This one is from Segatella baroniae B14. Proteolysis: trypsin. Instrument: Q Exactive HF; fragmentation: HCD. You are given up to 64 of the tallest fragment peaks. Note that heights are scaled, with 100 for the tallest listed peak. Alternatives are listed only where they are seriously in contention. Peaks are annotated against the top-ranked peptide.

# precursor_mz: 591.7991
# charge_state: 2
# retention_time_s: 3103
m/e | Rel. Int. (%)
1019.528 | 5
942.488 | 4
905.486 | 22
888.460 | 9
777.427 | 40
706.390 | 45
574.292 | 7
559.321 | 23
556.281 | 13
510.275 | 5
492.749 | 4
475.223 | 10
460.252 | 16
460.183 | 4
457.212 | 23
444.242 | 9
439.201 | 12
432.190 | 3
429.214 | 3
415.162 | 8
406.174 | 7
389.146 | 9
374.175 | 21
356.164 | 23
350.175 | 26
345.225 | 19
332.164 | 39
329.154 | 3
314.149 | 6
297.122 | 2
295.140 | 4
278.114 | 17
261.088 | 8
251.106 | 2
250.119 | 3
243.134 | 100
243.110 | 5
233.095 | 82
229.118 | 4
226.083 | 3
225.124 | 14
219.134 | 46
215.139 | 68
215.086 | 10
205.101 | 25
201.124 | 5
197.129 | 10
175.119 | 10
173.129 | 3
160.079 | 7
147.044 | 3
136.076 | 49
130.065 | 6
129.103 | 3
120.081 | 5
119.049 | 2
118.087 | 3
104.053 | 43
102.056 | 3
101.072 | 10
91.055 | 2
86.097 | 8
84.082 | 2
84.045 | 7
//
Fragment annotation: 175.119 y1+ +R | 345.225 y3+ +AV | 460.252 y4+ +D | 559.321 y5+ +V | 706.390 y6+ +F | 777.427 y7+ +A | 905.486 y8+ +Q | 1019.528 y9+ +N | 278.114 b2+ +YN | 406.174 b3+ +Q | 888.460 y8-NH3+ | 444.242 y8-H2O++ | 261.088 b2-NH3+ | 389.146 b3-NH3+ | 460.183 b4-NH3+ | 250.119 a2+ | 314.149 internal NQA | 84.045 imm Q-NH3 | 101.072 imm Q | 120.081 imm F | 136.076 imm Y
Candidate: YNQAFVDAVR [confident]
Backbone bonds with an ion: 8 of 9 | From protein: Endoglucanase 1 (PBR_1769, D8DW58) | Measured neutral mass: 1181.584 Da | Residues the ladder does not order: A8-V9